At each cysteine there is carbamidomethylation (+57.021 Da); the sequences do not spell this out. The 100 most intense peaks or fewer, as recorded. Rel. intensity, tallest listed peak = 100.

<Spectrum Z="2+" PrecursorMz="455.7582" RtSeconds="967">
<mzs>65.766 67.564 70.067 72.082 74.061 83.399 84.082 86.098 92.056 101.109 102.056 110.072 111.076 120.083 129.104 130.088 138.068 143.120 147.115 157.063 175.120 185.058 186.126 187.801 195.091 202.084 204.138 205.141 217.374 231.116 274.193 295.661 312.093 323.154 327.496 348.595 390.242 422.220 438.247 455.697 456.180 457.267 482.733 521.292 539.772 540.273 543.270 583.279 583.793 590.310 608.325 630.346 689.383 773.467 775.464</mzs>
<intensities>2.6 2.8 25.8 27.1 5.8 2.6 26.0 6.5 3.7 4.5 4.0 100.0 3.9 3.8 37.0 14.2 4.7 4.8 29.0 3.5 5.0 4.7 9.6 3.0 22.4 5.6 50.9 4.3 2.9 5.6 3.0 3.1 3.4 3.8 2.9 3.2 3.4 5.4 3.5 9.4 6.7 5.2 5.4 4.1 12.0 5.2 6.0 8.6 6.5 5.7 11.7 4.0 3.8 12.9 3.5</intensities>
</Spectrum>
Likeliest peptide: HGQVVSVGK
Match probability: 99%
PTMs: none; Theoretical neutral mass: 909.5032 Da; Error: -1.5 ppm; Explained intensity: 67%; Bonds covered: 8 of 8; Measured neutral mass: 909.502 Da; Residues whose order the peaks leave open: none
Interpreted peaks:
110.072  immonium H
204.138  y2
129.104  y1-18
147.115  y1
72.082  immonium V
84.082  immonium K-17
195.091  b2
130.088  y1-17
773.467  y8
608.325  b6
186.126  y2-18
590.310  b6-18
422.220  b4
101.109  immonium K
205.141  y2 M+1
521.292  b5
111.076  immonium H M+1
323.154  b3
689.383  b7-18
390.242  y4
295.661  b6-18^2

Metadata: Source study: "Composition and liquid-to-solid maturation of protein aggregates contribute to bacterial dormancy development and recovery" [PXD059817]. Sample: Escherichia coli. Experimental condition: material: cells; extract: insoluble protein aggregates (detergent-washed pellet). The proteins had been digested by trypsin. Spectrometer: Q Exactive HF.